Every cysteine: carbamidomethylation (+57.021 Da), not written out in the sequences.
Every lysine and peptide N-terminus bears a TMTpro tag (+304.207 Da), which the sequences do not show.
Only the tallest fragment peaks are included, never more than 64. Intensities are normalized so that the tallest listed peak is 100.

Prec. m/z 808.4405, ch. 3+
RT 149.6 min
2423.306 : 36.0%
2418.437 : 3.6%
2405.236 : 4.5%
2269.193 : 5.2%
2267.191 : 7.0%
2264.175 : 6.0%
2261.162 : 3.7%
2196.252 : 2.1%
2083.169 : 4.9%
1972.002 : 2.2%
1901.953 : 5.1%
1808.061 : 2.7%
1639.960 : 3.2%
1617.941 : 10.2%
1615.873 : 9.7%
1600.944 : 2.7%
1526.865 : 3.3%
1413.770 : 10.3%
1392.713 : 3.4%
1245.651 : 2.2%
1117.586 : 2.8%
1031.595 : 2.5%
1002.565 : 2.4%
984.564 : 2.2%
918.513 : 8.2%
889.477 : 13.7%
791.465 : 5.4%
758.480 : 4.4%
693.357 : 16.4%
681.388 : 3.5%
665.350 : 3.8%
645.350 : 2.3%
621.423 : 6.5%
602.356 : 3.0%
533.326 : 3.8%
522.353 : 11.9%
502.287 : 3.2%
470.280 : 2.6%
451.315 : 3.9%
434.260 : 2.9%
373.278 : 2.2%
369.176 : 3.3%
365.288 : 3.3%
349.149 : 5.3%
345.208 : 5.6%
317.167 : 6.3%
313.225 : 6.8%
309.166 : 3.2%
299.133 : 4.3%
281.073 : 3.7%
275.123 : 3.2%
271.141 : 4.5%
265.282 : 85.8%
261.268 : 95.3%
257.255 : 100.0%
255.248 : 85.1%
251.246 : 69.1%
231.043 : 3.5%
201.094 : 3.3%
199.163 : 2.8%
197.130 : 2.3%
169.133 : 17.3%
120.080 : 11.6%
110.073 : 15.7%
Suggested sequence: EVCPVLDQFLCHVAK [99%]
Precursor error: -0.1 ppm
Cleavages seen: 13 of 14
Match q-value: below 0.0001
Residues the ladder does not order: P4-V5
Fragment annotation:
y(1)+: 451.315
y(2)+: 522.353
y(3)+: 621.423
y(4)+: 758.480
y(5)+: 918.513
y(6)+: 1031.595
b(1)+: 434.260
b(2)+: 533.326
b(3)+: 693.357
b(5)+: 889.477
b(6)+: 1002.565
b(7)+: 1117.586
b(8)+: 1245.651
b(9)+: 1392.713
b(13)+: 1901.953
y(8)-NH3++: 645.350
y(11)-H2O+: 1615.873
b(6)-H2O+: 984.564
a(3)+: 665.350
parent+: 2423.306
imm. H: 110.073
imm. F: 120.080

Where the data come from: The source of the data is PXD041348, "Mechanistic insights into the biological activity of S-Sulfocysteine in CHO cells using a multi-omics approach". The sample was sourced from Cricetulus griseus. Peptides were produced with trypsin as the protease. Spectra from timsTOF Pro.